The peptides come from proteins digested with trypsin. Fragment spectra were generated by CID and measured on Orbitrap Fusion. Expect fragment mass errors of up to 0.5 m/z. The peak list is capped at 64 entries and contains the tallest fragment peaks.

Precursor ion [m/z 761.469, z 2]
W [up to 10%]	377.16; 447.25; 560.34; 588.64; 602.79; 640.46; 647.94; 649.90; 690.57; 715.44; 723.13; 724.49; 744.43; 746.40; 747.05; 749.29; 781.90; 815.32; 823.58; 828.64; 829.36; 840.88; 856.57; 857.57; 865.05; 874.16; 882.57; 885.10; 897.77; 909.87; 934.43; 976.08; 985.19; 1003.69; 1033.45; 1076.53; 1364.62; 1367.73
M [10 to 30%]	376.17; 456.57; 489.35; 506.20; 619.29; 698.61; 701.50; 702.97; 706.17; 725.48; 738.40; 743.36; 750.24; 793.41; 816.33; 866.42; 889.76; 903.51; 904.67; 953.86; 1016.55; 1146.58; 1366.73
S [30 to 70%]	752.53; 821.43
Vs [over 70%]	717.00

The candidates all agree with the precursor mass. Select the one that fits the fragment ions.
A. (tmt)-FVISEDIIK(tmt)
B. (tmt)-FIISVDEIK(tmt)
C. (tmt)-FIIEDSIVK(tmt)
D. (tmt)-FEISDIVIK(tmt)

D, which is (tmt)-FEISDIVIK(tmt). A count of matched b and y ions gives 7 for A, 7 for B, 5 for C and 14 for D.

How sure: confident
Peak assignments: 376.17: y1; 377.16: b1; 489.35: y2; 506.20: b2; 619.29: b3; 701.50: y4; 752.53: precursor-H2O++; 793.41: a5; 816.33: y5; 821.43: b5; 903.51: y6; 934.43: b6; 1016.55: y7; 1033.45: b7; 1146.58: b8